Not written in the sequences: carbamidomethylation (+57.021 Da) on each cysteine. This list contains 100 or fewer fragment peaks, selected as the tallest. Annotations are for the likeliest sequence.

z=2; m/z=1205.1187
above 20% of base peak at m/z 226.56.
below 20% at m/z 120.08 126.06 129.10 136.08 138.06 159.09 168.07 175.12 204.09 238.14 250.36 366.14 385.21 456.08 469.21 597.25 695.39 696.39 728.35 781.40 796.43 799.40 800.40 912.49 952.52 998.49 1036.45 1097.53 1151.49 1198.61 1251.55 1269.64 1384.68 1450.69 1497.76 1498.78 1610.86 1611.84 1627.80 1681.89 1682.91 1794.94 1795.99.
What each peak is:
- 175.12: y1+ +R
- 695.39: y5+
- 796.43: y6+ +T
- 998.49: y8+ +SD
- 1198.61: y10+ +TV
- 1269.64: y11+ +A
- 1384.68: y12+ +D
- 1497.76: y13+ +I
- 1610.86: y14+ +I
- 1681.89: y15+ +A
- 1794.94: y16+ +L
- 728.35: b8+
- 799.40: b9+ +A
- 912.49: b10+ +I
- 1498.78: b16+
- 469.21: b5-H2O+
- 597.25: b7-H2O+
- 120.08: immonium F
- 136.08: immonium Y
Best hit: ADQTAGALAIIDATVSDTPIFYR (99%)
Monoisotopic mass: 2408.2224 Da; Mass error: +0.2 ppm; Backbone bonds with an ion: 12 of 22; Protein: Rhamnogalacturonase A/B/Epimerase-like pectate lyase domain-containing protein (FOMPIDRAFT_68535, S8G7F5)

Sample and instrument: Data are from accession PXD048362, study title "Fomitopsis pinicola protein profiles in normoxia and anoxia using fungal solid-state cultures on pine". The biological source of the sample is Fomitopsis pinicola. Cleaved with trypsin. Acquisition was done on Orbitrap Exploris 480.